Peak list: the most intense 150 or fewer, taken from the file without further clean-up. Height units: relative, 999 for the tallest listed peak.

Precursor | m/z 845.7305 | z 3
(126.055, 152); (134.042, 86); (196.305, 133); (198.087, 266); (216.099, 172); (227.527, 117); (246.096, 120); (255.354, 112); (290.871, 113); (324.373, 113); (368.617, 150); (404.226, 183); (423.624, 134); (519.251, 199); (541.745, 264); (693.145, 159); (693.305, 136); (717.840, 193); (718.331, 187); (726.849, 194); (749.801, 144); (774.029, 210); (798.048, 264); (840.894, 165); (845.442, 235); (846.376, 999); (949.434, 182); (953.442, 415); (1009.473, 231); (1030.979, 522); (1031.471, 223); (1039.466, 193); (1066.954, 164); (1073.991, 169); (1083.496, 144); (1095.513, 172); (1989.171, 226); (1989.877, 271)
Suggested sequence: GSALEYAYIDVRDEYRDDQTR
Posterior probability: 90%
Lower-ranked matches: none in contention
Modified residues: none
Chemical formula: C108H163N31O40
Calculated monoisotopic mass: 2534.1674 Da
Observed mass: 2534.170 Da
Residues whose order the peaks leave open: G1-A3, L4-E5, Y6-Y8, I9-D10, V11-D13, Y15-D17, Q19-R21
Peak labels:
mz,ion
1030.979,y16-17^2
953.442,y7
198.087,b3-18
541.745,y8^2
774.029,y18^3
519.251,y4
726.849,y11^2
717.840,y11-18^2
1039.466,y16^2
718.331,y11-17^2
404.226,y3
949.434,y15-17^2
216.099,b3
840.894,y13^2
1083.496,b10

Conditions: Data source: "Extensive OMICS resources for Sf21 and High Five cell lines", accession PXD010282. Species in the dataset: Spodoptera frugiperda and Trichoplusia ni. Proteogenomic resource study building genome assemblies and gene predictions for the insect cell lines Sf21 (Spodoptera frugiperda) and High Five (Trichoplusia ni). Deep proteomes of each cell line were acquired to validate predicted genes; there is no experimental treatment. Sample conditions: strain: High Five; material: cells; extract: tryptic peptides, high pH reversed-phase prefractionated; method: MaxQuant Andromeda peak list, HCD FTMS. The digest was prepared with trypsin. Peaks come from MaxQuant's processed lists, in which most multiply charged fragments are given as 1+.